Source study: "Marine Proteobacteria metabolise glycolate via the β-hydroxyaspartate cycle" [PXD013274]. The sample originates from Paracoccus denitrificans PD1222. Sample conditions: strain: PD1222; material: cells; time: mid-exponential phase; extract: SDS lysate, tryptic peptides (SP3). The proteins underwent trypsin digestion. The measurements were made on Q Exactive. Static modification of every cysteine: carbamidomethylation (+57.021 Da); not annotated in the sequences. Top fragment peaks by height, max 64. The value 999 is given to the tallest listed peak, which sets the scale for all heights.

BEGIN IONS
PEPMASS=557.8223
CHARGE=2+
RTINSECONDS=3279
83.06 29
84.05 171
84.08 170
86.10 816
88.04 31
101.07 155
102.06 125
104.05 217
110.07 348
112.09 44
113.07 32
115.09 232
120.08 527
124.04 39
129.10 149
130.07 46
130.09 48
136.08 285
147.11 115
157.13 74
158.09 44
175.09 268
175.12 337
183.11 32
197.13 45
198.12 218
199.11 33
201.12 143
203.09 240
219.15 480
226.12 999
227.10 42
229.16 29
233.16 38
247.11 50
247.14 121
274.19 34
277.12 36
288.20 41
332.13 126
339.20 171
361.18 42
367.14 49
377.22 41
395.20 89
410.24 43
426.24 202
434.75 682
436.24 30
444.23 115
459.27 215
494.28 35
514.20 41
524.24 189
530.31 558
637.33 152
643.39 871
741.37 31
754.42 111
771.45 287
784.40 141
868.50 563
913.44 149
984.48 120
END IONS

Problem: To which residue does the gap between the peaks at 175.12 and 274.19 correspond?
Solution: Peak-to-peak difference 99.07; matches valine (V), residue mass 99.07.

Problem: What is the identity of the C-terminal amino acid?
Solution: R, arginine.

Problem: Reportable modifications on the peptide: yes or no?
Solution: No.

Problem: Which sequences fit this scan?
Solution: {"VFPQIAGQVR": "99%"}

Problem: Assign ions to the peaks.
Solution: 84.05: Q-17 immonium | 86.10: L/I immonium | 101.07: Q immonium | 112.09: R-17 immonium | 120.08: F immonium | 158.09: y1-17 | 175.12: y1 | 198.12: int PQ-28 | 219.15: a2 | 226.12: int PQ | 247.14: b2 | 274.19: y2 | 339.20: int PQI | 410.24: int PQIA | 426.24: y8-17^2+ | 434.75: y8^2+ | 459.27: y4 | 530.31: y5 | 643.39: y6 | 754.42: y7-17 | 771.45: y7 | 868.50: y8

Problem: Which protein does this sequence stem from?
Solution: Thioesterase domain-containing protein (Pden_2968, A1B6A8), residues 17 to 26.

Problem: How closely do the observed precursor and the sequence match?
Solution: A theoretical m/z of 557.8220 puts the error at +0.5 ppm.

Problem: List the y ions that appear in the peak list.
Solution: y1, y2, y4, y5, y6, y7 and y8.

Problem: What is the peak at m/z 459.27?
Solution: The peak at m/z 459.27 belongs to y4, i.e. the last 4 residues (GQVR), charge 1+.